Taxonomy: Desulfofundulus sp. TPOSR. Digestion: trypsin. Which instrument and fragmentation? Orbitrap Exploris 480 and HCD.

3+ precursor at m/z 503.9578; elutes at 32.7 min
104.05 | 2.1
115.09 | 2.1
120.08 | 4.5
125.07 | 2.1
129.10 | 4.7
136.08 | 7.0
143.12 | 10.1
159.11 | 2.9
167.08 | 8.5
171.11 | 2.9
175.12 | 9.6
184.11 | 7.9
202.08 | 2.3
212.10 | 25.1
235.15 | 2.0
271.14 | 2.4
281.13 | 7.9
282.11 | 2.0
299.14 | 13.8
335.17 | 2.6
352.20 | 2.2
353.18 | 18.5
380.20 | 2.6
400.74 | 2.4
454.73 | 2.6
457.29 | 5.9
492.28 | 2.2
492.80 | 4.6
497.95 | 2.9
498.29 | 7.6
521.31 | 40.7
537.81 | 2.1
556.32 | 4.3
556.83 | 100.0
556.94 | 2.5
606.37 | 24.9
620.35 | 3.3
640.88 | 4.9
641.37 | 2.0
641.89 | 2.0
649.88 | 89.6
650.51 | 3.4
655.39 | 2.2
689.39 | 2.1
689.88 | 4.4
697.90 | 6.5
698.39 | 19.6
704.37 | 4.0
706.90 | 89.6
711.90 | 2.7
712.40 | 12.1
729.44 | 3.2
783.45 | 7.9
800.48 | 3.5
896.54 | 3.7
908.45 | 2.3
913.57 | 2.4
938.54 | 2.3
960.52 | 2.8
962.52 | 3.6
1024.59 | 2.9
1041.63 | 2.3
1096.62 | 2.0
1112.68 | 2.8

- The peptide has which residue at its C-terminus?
  R (arginine).

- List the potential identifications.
  PNSVAGALAGVLRER
Probability: 0.99
Not ruled out: nothing close

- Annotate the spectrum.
  * 143.12 = internal VA-CO
* 171.11 = internal VA
* 175.12 = y1
* 184.11 = a2
* 202.08 = internal NS
* 212.10 = b2
* 271.14 = a3
* 281.13 = b3-H2O
* 282.11 = b3-NH3
* 299.14 = b3
* 380.20 = b4-H2O
* 400.74 = y7 2+
* 457.29 = y8 2+
* 492.80 = y9 2+
* 497.95 = precursor-H2O 3+
* 498.29 = precursor-NH3 3+
* 521.31 = y10 2+
* 556.32 = y4-NH3
* 556.83 = y11 2+
* 606.37 = y12 2+
* 640.88 = y13-H2O 2+
* 641.37 = y13-NH3 2+
* 649.88 = y13 2+
* 655.39 = y5-NH3
* 697.90 = y14-H2O 2+
* 698.39 = y14-NH3 2+
* 706.90 = y14 2+
* 729.44 = y6
* 783.45 = y7-NH3
* 800.48 = y7
* 896.54 = y8-NH3
* 1024.59 = y10-NH3
* 1041.63 = y10

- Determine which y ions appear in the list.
  y1, y6, y7, y8, y9, y10, y11, y12, y13 and y14.

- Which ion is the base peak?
  Peak m/z 556.83 -> y11 2+: the last 11 residues (AGALAGVLRER), charge 2+.